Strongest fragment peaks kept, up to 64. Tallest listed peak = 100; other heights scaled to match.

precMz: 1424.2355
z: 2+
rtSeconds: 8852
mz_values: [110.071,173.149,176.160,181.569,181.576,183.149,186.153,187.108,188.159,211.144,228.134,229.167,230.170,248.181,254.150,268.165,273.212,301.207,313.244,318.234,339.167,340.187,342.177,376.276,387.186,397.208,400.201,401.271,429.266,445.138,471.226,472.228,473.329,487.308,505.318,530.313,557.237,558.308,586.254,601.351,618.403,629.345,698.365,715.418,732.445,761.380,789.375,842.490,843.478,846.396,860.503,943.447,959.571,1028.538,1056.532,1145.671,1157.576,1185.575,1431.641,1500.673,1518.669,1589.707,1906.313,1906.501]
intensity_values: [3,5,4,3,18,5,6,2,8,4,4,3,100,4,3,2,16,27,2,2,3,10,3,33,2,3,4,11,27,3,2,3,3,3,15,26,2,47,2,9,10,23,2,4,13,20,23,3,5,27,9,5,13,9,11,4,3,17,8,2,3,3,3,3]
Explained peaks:
  376.276 y1+ +K(+229.16)
  505.318 y2+ +E
  618.403 y3+ +L
  732.445 y4+ +N
  860.503 y5+ +Q
  959.571 y6+ +V
  1145.671 y8+ +SV
  301.207 b1+ +(+229.16)-A
  429.266 b2+ +Q
  558.308 b3+ +E
  629.345 b4+ +A
  789.375 b5+ +C(+57.02)
  846.396 b6+ +G
  943.447 b7+ +P
  1056.532 b8+ +L
  1185.575 b9+ +E
  1431.641 b11+ +MD
  1518.669 b12+ +S
  1589.707 b13+ +A
  487.308 y2-H2O+
  715.418 y4-NH3+
  842.490 y5-H2O+
  843.478 y5-NH3+
  1500.673 b12-H2O+
  273.212 a1+
  401.271 a2+
  530.313 a3+
  601.351 a4+
  761.380 a5+
  1028.538 a8+
  1157.576 a9+
  183.149 int. PL-CO
  187.108 int. SV
  211.144 int. PL
  228.134 int. VQ
  268.165 int. GPL
  340.187 int. PLE
  342.177 int. VQN
  387.186 int. DSAL
  397.208 int. GPLE
  471.226 int. PLEM
  586.254 int. PLEMD
  230.170 cleaved tag
Match: (+229.16)-AQEAC(+57.02)GPLEMDSALSVVQNLEK(+229.16)
Confidence in the match: very strong, 99%
Modified residues: a TMT 6/10/11-plex tag on the N-terminus, carbamidomethylation on C5 and a TMT 6/10/11-plex tag on K22
Molecular formula: C115[13C]8H205N29[15N]2O41S2
Monoisotopic mass: 2846.4560 Da
Share of listed intensity explained: 87%
Bond coverage: 19 of 21
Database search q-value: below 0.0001
Protein match: Talin-1 (Tln1, P26039)
Position in protein: 1041-1062
Protein's organism: Mus musculus
Observed mass: 2846.456 Da
Order taken from the database: M10-D11, S15-V16

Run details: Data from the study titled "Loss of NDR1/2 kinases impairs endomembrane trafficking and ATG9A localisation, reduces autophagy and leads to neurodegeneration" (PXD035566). The sample was sourced from Mus musculus. Recorded for this sample: strain: C57BL/6J background; material: hippocampus; time: postnatal day 20; extract: total proteome (phospho-enrichment flow-through), high-pH reversed-phase fraction; tmt mix: 5 control and 5 Ndr1/2 double knockout hippocampi; fraction: high-pH fraction 4. Protein digestion was performed with trypsin. Instrument used: Orbitrap Eclipse. Fragmentation used: HCD.